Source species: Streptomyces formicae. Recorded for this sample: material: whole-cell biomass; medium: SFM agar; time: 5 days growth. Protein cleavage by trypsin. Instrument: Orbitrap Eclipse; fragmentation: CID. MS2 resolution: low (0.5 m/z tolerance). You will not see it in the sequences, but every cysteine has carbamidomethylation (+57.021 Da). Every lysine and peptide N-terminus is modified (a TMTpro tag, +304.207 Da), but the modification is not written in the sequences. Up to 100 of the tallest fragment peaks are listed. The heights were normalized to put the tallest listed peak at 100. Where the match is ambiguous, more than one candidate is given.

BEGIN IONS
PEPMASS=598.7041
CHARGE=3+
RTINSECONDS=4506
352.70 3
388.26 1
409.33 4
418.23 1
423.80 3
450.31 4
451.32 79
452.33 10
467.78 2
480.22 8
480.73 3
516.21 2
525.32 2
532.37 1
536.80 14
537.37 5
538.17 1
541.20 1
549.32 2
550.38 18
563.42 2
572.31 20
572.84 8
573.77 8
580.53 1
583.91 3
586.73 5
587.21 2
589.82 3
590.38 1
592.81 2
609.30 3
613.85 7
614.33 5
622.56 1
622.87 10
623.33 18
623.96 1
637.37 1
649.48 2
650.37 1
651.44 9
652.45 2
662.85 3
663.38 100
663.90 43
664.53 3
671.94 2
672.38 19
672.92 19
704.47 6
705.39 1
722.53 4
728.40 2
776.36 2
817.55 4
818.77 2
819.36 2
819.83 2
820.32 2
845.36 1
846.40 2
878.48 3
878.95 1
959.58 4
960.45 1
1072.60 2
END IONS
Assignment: GIQGEGLIATVK
Match probability: 99%
PTMs: only the fixed ones
Elemental formula: C68[13C]14H142N16[15N]4O23
Explained intensity: 65%
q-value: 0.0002
Source protein: Beta-glucosidase (KY5_1020c, A0A291Q3E8)
Residues: 179-190
Species: Streptomyces formicae
Measured neutral mass: 1793.090 Da
Order not shown by the fragments: G1-G6
Interpreted peaks: y1 +K = 451.32, y2 +V = 550.38, y3 +T = 651.44, y4 +A = 722.53, b6 = 846.40, b6 2+ = 423.80, b7 +L = 959.58, b7 2+ = 480.22, b8 2+ +I = 536.80, b9 2+ +A = 572.31, b10 2+ +T = 623.33, b11 2+ +V = 672.38, y4-H2O = 704.47, y5-H2O = 817.55, b10-H2O 2+ = 613.85, b11-H2O 2+ = 663.38, y1 13C = 452.33, y3 13C = 652.45, y4-H2O 13C = 705.39, b7 13C = 960.45